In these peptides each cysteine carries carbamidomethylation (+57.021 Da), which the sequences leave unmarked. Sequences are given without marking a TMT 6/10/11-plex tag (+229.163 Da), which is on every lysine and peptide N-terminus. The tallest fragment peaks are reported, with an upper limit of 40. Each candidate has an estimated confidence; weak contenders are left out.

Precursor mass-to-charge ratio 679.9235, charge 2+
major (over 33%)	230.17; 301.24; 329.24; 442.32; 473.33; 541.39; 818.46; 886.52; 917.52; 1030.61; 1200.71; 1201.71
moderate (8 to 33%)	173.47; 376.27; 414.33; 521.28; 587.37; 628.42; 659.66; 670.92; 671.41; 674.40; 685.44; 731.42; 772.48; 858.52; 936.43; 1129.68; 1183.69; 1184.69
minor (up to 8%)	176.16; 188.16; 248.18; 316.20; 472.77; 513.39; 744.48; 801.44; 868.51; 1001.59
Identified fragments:
y(2) 473.33
tag ion 230.17
b(1) 329.24
y(6) 818.46
b(2) 442.32
y(8) 1030.61
y(7) 917.52
b(3) 541.39
b(7) 886.52
a(1) 301.24
y(5) 731.42
parent-NH3^2 671.41
b(4) 628.42
b(6) 772.48
parent-H2O^2 670.92
y(3) 587.37
y(4) 674.40
b(5) 685.44
y(1) 376.27
a(2) 414.33
a(7) 858.52
b(7)-H2O 868.51
a(6) 744.48
a(3) 513.39
Best candidate: VIVSGSNPK (high)
PTMs: only the fixed ones
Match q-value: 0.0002
Protein's organism: Chaetomium thermophilum

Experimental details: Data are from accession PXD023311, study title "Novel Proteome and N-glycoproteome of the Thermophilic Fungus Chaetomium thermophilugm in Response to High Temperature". The sample was taken from Thermochaetoides thermophila. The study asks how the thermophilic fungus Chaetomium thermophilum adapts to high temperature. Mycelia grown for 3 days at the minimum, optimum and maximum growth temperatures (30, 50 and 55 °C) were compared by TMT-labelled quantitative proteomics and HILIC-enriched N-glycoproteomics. Sample details: strain: CGMCC 3.17990; material: mycelium; medium: CCM medium; time: 3 days growth; temperature: 30, 50 and 55 °C mixed in one TMT set; fraction: 3. Digestion protease: trypsin. Acquisition details: instrument Q Exactive Plus, fragmentation HCD.